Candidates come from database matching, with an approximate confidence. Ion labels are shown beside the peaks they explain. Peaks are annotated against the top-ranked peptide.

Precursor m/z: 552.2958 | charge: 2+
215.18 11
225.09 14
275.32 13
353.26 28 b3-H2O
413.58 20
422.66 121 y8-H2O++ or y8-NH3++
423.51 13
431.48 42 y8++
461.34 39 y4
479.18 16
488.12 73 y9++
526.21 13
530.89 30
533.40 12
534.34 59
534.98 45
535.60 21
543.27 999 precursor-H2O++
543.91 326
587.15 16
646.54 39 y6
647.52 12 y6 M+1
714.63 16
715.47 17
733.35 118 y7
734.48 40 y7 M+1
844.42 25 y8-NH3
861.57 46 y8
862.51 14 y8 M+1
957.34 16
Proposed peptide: ELQSGKWGAK
Match probability: 99%
Chemical formula: C49H78N14O15; Theoretical neutral mass: 1102.5771 Da; Error: -0.1 ppm; Matched intensity: 71%; Cleavages seen: 5 of 9; Organism: Mus musculus; Precursor neutral mass: 1102.577 Da

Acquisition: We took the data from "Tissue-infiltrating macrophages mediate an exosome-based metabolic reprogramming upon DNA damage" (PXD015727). Sample species: Mus musculus. Sample details: run type: fraction series; material: bone marrow-derived macrophage conditioned medium; medium: serum-free medium; time: 24 hours culture; extract: SDS-PAGE gel slices, in-gel trypsin digest. Peptides were generated by digestion with trypsin. The experiment used LTQ Orbitrap as its mass spectrometer. MS2 resolution: low (0.5 m/z tolerance).